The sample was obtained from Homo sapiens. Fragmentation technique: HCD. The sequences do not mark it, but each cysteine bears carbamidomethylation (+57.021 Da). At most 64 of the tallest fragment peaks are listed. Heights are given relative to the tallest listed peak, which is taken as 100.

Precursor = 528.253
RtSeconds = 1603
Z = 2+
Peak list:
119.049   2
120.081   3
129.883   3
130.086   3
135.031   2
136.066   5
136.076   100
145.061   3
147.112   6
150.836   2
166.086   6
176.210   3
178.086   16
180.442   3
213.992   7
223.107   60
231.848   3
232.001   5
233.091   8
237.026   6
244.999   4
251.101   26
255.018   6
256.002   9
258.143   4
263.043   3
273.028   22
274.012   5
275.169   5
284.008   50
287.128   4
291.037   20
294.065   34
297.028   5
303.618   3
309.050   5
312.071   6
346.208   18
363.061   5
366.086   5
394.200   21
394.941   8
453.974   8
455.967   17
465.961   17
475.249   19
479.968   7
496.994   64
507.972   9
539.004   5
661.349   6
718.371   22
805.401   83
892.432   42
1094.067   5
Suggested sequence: YSSGSVEAQK
ID confidence: confident, 99%
Competing matches: n/a
Molecular formula: C44H70N12O18
Calculated monoisotopic mass: 1054.4931 Da
Explained intensity: 52%
Protein match: Enolase-phosphatase E1 (ENOPH1, Q9UHY7)
Observed mass: 1054.491 Da
Peak annotations: {"147.112": "y(1)", "275.169": "y(2)", "346.208": "y(3)", "475.249": "y(4)", "661.349": "y(6)", "718.371": "y(7)", "805.401": "y(8)", "892.432": "y(9)", "251.101": "b(2)", "130.086": "y(1)-17", "258.143": "y(2)-17", "394.200": "y(8)-18^2", "233.091": "b(2)-18", "223.107": "a(2)", "145.061": "int SG", "136.076": "imm. Y"}